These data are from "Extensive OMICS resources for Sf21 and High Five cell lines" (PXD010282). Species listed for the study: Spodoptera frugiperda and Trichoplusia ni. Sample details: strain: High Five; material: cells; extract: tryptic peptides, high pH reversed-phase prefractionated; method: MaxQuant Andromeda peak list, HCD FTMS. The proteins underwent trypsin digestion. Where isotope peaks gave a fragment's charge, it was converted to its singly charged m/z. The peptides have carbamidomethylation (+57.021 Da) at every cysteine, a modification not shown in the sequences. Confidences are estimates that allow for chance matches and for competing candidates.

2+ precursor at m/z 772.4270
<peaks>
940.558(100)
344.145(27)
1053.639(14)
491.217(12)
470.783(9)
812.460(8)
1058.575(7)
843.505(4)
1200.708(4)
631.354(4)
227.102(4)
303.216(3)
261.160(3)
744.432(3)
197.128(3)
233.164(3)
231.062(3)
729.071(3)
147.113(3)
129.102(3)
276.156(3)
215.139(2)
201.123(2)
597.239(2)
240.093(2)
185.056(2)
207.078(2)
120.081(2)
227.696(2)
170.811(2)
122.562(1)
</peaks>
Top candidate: DDIFLPVLNVDRK
How sure: firm
Molecular formula: C70H114N18O21 | Explained intensity: 83% | Bonds covered: 9 of 12 | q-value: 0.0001 | Protein: Exopolyphosphatase PRUNE1 (LOC113491632, A0A7E5V895) | Species: Trichoplusia ni
Peaks accounted for: immonium F = 120.081, y1-H2O = 129.102, y1 = 147.113, internal-PV = 197.128, b2 = 231.062, internal-IF-CO = 233.164, internal-IF = 261.160, y2 = 303.216, b3 = 344.145, y8^2+ = 470.783, b4 = 491.217, y5 = 631.354, y6 = 744.432, y7 = 843.505, y8 = 940.558, y9 = 1053.639, y10 = 1200.708